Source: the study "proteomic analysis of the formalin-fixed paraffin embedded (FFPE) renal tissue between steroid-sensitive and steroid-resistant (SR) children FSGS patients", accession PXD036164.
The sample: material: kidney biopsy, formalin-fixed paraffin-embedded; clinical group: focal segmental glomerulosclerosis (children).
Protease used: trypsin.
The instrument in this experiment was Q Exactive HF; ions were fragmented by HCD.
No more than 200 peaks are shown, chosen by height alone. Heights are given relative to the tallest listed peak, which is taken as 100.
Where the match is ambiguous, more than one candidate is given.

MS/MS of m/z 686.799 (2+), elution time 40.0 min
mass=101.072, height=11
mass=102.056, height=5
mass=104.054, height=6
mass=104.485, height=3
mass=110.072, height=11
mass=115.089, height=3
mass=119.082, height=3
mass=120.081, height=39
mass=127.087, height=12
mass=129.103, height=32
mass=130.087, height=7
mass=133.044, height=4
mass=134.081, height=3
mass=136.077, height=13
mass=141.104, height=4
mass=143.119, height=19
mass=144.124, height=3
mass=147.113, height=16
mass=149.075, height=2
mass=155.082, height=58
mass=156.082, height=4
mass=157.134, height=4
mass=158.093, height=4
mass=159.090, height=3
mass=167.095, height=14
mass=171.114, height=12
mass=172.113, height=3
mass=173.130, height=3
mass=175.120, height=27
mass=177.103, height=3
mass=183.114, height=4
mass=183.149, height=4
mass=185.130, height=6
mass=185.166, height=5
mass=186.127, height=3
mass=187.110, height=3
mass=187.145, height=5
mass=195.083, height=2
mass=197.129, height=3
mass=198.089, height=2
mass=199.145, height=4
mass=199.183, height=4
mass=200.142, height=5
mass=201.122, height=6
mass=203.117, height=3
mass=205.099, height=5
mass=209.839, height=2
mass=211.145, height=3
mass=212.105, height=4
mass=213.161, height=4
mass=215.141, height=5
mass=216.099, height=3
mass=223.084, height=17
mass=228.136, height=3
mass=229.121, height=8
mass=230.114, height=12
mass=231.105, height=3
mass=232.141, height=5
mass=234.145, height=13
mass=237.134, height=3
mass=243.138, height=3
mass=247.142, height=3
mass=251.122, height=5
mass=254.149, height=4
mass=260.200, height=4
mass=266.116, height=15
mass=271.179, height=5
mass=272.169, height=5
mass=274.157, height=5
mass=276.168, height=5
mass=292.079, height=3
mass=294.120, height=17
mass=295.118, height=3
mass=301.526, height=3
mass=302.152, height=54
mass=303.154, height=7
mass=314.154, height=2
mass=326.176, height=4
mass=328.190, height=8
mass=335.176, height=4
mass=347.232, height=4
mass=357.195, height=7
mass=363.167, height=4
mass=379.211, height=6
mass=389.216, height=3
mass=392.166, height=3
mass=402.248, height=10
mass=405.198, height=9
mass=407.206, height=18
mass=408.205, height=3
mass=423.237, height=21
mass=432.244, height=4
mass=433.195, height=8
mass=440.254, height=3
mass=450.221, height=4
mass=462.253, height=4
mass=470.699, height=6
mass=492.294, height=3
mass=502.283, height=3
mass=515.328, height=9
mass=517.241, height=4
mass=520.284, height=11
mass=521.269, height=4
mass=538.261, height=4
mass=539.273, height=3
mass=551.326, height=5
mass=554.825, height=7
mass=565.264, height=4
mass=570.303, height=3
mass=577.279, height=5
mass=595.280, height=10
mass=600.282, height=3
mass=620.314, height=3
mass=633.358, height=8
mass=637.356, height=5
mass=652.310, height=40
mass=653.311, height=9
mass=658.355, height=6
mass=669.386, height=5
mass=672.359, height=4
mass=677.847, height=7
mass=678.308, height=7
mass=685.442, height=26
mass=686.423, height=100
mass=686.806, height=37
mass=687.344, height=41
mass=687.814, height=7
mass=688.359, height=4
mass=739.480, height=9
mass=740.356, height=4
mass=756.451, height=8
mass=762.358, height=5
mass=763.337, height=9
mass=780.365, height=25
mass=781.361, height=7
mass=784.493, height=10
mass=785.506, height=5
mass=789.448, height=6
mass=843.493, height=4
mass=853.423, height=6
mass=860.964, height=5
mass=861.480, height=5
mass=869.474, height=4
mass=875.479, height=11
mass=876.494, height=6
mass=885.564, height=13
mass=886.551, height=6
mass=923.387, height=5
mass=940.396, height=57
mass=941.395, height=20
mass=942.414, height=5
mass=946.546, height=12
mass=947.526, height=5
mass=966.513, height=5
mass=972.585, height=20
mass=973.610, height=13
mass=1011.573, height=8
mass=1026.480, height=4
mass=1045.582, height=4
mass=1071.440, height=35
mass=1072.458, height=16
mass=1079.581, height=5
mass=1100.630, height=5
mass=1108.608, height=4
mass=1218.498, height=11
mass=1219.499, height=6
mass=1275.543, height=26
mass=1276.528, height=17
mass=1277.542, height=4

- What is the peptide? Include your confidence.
    PGFMC[Carbamidomethyl]QGGDFTR: very high

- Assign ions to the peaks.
  155.082 is b2; 940.396 is y8; 302.152 is b3; 652.310 is y6; 120.081 is imm F; 1071.440 is y9; 175.120 is y1; 1275.543 is y11; 780.365 is y7; 423.237 is y3; 941.395 is y8+i; 127.087 is a2; 1218.498 is y10; 101.072 is imm Q; 595.280 is y5; 763.337 is y7-NH3; 653.311 is y6+i; 405.198 is a4; 433.195 is b4; 303.154 is b3+i; 781.361 is y7+i; 470.699 is y8²⁺; 104.054 is imm M; 1219.499 is y10+i; 274.157 is a3; 205.099 is internal GF; 923.387 is y8-NH3; 762.358 is y7-H2O; 577.279 is y5-H2O; 276.168 is y2; 133.044 is imm C(cam); 158.093 is y1-NH3; 538.261 is y4; 292.079 is internal MC[Carbamidomethyl]; 177.103 is internal GF-CO

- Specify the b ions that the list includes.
  b2, b3 and b4.

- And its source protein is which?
  Peptidyl-prolyl cis-trans isomerase A-like 4F (PPIAL4F, P0DN26), residues 58 to 69 (not unique: other genes encoding it, 5).